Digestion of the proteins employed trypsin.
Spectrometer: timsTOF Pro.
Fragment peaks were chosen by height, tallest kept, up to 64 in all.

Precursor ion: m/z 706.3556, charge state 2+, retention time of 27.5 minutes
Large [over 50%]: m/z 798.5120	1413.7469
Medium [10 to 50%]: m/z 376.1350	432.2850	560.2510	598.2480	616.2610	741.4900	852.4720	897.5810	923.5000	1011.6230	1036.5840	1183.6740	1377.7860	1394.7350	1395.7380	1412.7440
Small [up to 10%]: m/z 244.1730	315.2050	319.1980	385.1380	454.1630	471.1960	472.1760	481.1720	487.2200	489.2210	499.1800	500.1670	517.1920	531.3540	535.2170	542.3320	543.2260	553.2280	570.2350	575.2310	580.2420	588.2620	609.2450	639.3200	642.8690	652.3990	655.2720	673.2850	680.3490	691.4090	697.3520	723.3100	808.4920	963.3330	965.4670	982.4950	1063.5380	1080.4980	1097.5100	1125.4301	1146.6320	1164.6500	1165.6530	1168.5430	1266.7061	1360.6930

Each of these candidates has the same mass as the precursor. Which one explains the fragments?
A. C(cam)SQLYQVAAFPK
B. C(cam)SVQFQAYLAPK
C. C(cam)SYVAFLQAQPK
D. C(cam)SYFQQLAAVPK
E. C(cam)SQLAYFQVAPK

C(cam)SQLAYFQVAPK, candidate E. The matched b and y ions number 6 for A, 4 for B, 2 for C, 2 for D and 12 for E.

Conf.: 99%
Ions assigned: 315.2050 = y3 +APK | 542.3320 = y5 +QV | 852.4720 = y7 +YF | 923.5000 = y8 +A | 1036.5840 = y9 +L | 1164.6500 = y10 +Q | 376.1350 = b3 +C(cam)SQ | 489.2210 = b4 +L | 560.2510 = b5 +A | 723.3100 = b6 +Y | 1097.5100 = b9 +FQV | 1168.5430 = b10 +A | 471.1960 = b4-H2O | 543.2260 = b5-NH3 | 1080.4980 = b9-NH3 | 697.3520 = prec-H2O(2+)